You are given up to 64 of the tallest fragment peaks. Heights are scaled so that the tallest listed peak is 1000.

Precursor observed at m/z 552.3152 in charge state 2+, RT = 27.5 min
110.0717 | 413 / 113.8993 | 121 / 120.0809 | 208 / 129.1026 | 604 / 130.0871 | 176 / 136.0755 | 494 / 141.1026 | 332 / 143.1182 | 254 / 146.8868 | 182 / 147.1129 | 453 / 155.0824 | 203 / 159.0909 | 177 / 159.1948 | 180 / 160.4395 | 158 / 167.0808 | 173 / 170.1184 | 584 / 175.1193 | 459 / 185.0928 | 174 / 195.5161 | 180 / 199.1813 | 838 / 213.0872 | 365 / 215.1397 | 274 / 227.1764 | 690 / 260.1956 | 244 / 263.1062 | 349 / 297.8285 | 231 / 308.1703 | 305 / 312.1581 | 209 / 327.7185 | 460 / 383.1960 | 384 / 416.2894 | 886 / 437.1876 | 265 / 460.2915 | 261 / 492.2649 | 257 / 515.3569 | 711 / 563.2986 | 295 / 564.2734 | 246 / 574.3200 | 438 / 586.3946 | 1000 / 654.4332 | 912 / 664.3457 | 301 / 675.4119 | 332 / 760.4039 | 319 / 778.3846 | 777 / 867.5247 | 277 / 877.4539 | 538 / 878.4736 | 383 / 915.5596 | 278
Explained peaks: y1 +R 175.12, y4 +GPY 492.26, y5 +A 563.30, y6 +T 664.35, y7 +N 778.38, y8 +V 877.45, b2 +IL 227.18, a2 199.18, Y immonium 136.08
Candidate sequences:
  ILVNTAGPYR (confident, 99%)
Mods: none
Elemental formula: C50H82N14O14
Monoisotopic mass: 1102.6135 Da
Share of listed intensity explained: 25%
Bonds covered: 6 of 9
From protein: RH49330p (Sccpdh2, Q9VG81)
Location: 84-93
Organism: Drosophila melanogaster
Precursor neutral mass: 1102.616 Da

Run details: Organism(s): Drosophila melanogaster. The sample: strain: Schneider 2 (S2) cells; material: cultured cells; medium: Sf-900II serum-free medium. Enzyme: trypsin.